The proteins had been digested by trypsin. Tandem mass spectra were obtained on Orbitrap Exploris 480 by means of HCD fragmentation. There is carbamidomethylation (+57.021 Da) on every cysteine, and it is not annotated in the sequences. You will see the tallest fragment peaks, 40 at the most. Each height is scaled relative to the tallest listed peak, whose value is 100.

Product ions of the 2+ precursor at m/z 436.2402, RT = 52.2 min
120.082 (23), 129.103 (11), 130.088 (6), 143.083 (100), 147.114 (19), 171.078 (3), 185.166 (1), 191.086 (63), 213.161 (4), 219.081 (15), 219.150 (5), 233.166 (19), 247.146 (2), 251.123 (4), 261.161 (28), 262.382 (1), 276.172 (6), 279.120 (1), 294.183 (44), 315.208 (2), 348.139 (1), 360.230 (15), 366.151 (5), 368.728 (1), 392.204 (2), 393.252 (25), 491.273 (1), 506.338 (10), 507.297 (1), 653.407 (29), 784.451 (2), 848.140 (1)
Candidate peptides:
* SMFIVFK	secure
Theoretical neutral mass: 870.4673 Da
Error: -1.7 ppm
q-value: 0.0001
Fragment matches: a(2) = 191.086; y(2) = 294.183; y(5) = 653.407; FI internal = 261.161; y(3) = 393.252; immonium F = 120.082; y(1) = 147.114; FI-28 internal = 233.166; b(2) = 219.081; FIV internal = 360.230; y(1)-18 = 129.103; y(4) = 506.338; y(1)-17 = 130.088; y(2)-18 = 276.172; VF-28 internal = 219.150; b(3) = 366.151; MF-28 internal = 251.123; IV internal = 213.161; VF internal = 247.146; MFI internal = 392.204; y(6) = 784.451; IV-28 internal = 185.166; MF internal = 279.120; FIVF internal = 507.297; b(3)-18 = 348.139; MFIV internal = 491.273